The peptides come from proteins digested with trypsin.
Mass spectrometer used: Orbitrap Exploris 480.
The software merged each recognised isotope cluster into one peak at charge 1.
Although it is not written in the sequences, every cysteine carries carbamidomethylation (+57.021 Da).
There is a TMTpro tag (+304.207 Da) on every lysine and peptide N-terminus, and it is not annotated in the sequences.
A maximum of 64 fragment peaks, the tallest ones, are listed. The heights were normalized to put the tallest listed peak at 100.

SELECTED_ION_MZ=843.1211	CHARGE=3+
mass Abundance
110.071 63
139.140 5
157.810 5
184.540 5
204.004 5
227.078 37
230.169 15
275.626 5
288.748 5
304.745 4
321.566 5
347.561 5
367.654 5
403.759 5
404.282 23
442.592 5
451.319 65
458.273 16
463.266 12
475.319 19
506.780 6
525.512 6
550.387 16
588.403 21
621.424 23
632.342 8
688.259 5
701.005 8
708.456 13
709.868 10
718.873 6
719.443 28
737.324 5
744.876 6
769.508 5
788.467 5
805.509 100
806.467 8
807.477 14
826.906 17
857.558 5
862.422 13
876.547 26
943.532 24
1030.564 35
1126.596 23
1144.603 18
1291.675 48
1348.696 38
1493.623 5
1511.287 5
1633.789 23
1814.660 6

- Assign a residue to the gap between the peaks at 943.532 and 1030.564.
  Here the gap is 87.032, a match for serine (S) with its residue mass of 87.032.

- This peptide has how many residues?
  19 amino acid residues.

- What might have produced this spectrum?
  #1 VALMSHSNFGSSEAPSAVK, probability 99%

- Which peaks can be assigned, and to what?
  y5	805.509
y1	451.319
imm(H)	110.071
b9	1291.675
b10	1348.696
b7	1030.564
b4	719.443
y6	876.547
b6	943.532
b8-H2O	1126.596
b1	404.282
b13-H2O	1633.789
y3	621.424
b3	588.403
b2	475.319
b8	1144.603
y2	550.387
y4	708.456
b6-H2O^2	463.266
b5	806.467
b7-H2O^2	506.780
b5-H2O	788.467

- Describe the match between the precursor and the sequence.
  The error is +0.7 ppm, given a calculated m/z of 843.1205.

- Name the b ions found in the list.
  b1, b2, b3, b4, b5, b6, b7, b8, b9 and b10.